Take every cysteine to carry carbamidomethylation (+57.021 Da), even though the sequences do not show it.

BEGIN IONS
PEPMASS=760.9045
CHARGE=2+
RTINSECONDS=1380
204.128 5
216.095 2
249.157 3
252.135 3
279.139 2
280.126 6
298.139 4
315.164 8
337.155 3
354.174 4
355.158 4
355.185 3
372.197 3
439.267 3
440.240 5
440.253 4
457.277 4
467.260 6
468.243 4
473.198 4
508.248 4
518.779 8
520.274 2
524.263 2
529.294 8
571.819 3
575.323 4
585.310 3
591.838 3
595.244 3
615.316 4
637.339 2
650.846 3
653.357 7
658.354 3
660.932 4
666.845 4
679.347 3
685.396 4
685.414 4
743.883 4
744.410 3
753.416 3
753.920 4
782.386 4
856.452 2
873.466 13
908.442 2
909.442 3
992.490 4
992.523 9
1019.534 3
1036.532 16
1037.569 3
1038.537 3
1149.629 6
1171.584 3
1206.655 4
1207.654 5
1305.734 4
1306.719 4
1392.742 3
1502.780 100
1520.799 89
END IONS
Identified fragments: b2 216.095, b3-NH3 298.139, b3 315.164, b4-H2O 354.174, b4-NH3 355.158, b5-H2O 467.260, b5-NH3 468.243, int(YSTR) 508.248, y9(2+) 518.779, y5 529.294, y10(2+) 575.323, y12(2+) 653.357, b13-NH3(2+) 679.347, y6 685.396, y8-NH3 856.452, y8 873.466, b9 992.523, y9-NH3 1019.534, y9 1036.532, y10 1149.629, y11 1206.655, y11 M+1 1207.654, y12 1305.734, y13 1392.742, precursor 1520.799
Peptide call: QSVGIYSTRPVEGK (firm, 99%)
PTMs: none
Molecular formula: C66H109N19O22
Calculated mass: 1519.7995 Da
Precursor mass error: -3.3 ppm
Bond coverage: 8 of 13
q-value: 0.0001
Precursor neutral mass: 1519.794 Da

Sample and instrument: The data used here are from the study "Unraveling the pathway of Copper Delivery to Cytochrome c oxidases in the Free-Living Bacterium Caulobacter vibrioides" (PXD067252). The sample was prepared from Caulobacter vibrioides NA1000. Peptides were generated by digestion with trypsin. The peptides were measured on timsTOF Pro.